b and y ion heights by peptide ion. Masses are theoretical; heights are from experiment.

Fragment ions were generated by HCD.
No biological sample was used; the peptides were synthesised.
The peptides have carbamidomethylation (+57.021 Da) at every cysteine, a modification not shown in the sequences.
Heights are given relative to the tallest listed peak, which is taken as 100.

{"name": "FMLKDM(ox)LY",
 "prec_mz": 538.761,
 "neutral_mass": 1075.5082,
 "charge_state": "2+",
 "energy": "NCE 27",
 "mz": [182.08,279.12,295.17,391.68,442.20,448.22,520.30,557.23,635.32,685.32,782.36,798.41,895.44,929.45],
 "relInt": [43,34,8,14,2,3,3,3,5,21,36,100,31,26],
 "ion": ["y1+","b2+","y2+","b6++","y3+","b7++","b4+","y4+","b5+","y5+","b6+","y6+","b7+","y7+"]}

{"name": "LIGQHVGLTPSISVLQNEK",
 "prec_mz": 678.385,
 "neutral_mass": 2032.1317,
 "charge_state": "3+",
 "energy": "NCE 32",
 "mz": [147.11,227.18,276.16,365.71,390.20,460.27,465.77,508.80,518.26,549.31,552.31,557.81,608.33,631.34,648.38,652.37,705.40,730.41,811.45,817.44,903.99,919.54,930.53,960.53,1017.56,1103.62,1114.61,1215.66,1216.70,1328.74,1385.76],
 "relInt": [7,14,5,3,28,5,2,3,25,11,4,22,2,76,20,2,13,35,4,100,5,51,21,2,25,14,25,3,4,2,5],
 "ion": ["y1+","b2+","y2+","y6++","y3+","b9++","y8++","b10++","y4+","b5+","b11++","y10++","y11++","y5+","b6+","b13++","b7+","y6+","y15++","y7+","y17++","b9+","y8+","y18++","y9+","b11+","y10+","y11+","b12+","y12+","y13+"]}

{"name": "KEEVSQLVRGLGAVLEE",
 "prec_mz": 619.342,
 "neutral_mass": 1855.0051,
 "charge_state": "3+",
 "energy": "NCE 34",
 "mz": [148.06,258.14,277.10,387.19,390.19,486.26,535.30,563.81,573.29,620.36,648.87,684.39,701.35,733.92,790.46,814.43,854.98,1367.76],
 "relInt": [52,4,15,3,6,4,2,2,1,8,16,100,1,96,26,2,8,2],
 "ion": ["y1+","b2+","y2+","b3+","y3+","b4+","b9++","b10++","b5+","b11++","b12++","b13++","b6+","b14++","b15++","b7+","b16++","b13+"]}

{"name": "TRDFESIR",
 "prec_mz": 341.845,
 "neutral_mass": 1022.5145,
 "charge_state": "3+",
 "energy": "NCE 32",
 "mz": [175.12,258.16,288.20,373.18,375.24,461.74,504.28,520.25,649.29],
 "relInt": [62,13,33,100,90,6,14,37,7],
 "ion": ["y1+","b2+","y2+","b3+","y3+","y7++","y4+","b4+","b5+"]}

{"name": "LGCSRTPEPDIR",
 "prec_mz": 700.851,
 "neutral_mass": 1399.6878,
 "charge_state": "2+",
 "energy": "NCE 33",
 "mz": [175.12,288.20,500.28,557.25,574.28,675.32,726.38,827.43,901.42,1113.50,1226.58],
 "relInt": [10,100,8,1,3,2,4,3,12,62,2],
 "ion": ["y1+","y2+","y4+","b10++","b5+","b6+","y6+","y7+","b8+","b10+","b11+"]}

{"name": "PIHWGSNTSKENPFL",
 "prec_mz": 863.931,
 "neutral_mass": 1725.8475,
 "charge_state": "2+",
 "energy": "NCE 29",
 "mz": [211.14,279.17,348.20,376.22,490.27,534.28,619.30,676.32,798.38,980.46,1193.58,1351.64,1379.66],
 "relInt": [20,24,26,100,19,11,19,11,20,13,22,28,22],
 "ion": ["b2+","y2+","b3+","y3+","y4+","b4+","b11++","b12++","b14++","b9+","y11+","b12+","y12+"]}

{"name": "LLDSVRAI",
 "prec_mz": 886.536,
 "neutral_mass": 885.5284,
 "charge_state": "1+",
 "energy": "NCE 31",
 "mz": [227.18,342.20,359.24,429.23,458.31,528.30,545.34,660.37,684.40,755.44,773.45],
 "relInt": [5,11,6,12,5,5,100,7,25,7,55],
 "ion": ["b2+","b3+","y3+","b4+","y4+","b5+","y5+","y6+","b6+","b7+","y7+"]}

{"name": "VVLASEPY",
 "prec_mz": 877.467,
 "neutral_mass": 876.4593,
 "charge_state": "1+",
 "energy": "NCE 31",
 "mz": [182.08,199.14,279.13,312.23,383.27,408.18,470.30,599.34],
 "relInt": [13,45,100,52,18,2,5,4],
 "ion": ["y1+","b2+","y2+","b3+","b4+","y3+","b5+","b6+"]}

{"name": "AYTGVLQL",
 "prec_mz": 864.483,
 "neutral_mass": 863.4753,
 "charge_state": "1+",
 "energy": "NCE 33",
 "mz": [235.11,260.16,336.16,373.24,393.18,492.25,605.33],
 "relInt": [91,71,33,40,68,100,32],
 "ion": ["b2+","y2+","b3+","y3+","b4+","b5+","b6+"]}